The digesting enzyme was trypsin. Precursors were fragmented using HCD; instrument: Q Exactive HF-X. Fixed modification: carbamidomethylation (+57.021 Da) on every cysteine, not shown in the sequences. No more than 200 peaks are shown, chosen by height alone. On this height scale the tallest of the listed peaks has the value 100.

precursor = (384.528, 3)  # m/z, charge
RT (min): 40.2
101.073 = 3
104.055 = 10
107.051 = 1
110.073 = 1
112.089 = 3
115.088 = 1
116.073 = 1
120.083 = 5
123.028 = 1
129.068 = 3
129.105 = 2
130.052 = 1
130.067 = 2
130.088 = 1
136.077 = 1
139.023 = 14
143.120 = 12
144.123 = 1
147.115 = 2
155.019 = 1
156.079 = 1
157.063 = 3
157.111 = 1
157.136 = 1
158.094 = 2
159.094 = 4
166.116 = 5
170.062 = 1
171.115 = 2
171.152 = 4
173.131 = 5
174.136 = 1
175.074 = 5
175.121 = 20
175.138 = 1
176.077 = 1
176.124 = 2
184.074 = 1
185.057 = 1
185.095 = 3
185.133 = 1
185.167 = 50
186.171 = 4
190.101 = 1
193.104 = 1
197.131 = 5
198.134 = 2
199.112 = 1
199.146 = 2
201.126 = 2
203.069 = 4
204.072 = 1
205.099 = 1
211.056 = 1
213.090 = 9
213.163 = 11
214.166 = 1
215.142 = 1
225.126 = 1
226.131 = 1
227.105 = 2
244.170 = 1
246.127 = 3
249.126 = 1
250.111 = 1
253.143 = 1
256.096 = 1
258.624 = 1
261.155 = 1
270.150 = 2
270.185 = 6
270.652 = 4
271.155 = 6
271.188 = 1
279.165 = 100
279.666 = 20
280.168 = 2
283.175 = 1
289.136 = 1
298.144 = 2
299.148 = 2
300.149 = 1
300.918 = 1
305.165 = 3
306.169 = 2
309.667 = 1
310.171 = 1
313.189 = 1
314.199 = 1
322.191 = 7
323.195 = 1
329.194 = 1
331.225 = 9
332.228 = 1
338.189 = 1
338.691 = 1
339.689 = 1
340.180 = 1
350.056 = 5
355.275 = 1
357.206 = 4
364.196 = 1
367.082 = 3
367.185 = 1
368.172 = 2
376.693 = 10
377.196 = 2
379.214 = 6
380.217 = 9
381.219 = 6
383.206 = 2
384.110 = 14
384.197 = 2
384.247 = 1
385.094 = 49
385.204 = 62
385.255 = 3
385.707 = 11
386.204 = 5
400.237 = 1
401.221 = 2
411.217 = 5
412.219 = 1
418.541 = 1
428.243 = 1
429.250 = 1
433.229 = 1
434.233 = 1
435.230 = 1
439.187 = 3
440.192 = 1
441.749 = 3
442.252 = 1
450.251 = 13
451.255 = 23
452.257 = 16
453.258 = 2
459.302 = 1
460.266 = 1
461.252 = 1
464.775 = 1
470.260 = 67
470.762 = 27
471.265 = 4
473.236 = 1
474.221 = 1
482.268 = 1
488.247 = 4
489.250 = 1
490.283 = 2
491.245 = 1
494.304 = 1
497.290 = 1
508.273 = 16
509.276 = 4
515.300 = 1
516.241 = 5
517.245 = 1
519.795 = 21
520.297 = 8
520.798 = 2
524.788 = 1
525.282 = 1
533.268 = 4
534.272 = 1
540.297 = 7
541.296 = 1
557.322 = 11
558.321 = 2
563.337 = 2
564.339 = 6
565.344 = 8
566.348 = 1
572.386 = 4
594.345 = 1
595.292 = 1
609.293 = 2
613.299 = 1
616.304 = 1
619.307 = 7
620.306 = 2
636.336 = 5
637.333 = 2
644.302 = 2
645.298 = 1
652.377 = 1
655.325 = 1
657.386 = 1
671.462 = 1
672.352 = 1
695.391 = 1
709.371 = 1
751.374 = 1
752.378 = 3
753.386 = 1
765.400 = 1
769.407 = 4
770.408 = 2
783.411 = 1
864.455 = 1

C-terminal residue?
Arginine, symbol R.

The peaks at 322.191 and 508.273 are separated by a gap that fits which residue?
The gap amounts to 186.082; the matching residue is tryptophan (W) at residue mass 186.079.

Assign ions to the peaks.
- y(1) +R, 175.121
- y(2) +F, 322.191
- y(3) +W, 508.273
- y(4) +Q, 636.336
- b(2) +RN, 271.155
- b(3)²⁺ +N, 193.104
- b(4) +M, 516.241
- b(4)²⁺, 258.624
- b(5) +Q, 644.302
- y(1)-H2O, 157.111
- y(1)-NH3, 158.094
- y(2)-NH3, 305.165
- y(3)-NH3, 491.245
- y(3)-NH3²⁺, 246.127
- y(4)-NH3, 619.307
- b(2)-H2O, 253.143
- b(3)-H2O, 367.185
- b(3)-NH3, 368.172
- b(4)-NH3²⁺, 250.111
- a(3), 357.206
- a(4), 488.247
- a(5), 616.304
- imm. Q, 101.073
- imm. M, 104.055
- imm. R-NH3, 112.089
- imm. F, 120.083
- imm. W, 159.094
- y(1) iso1, 176.124
- y(2) iso1, 323.195
- a(4) iso1, 489.250
- y(3) iso1, 509.276
- b(4) iso1, 517.245
- y(4)-NH3 iso1, 620.306
- y(4) iso1, 637.333

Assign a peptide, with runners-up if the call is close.
1. RNNMQWFR, probability 99%
Further peaks fit a co-eluting peptide: LVGLPDPERR, 3+, precursor 384.56. Ions: b(2) 213.163, b(3) 270.185, y(2) 331.225, y(3) 460.266, y(4) 557.322, y(5) 672.352, y(6) 769.407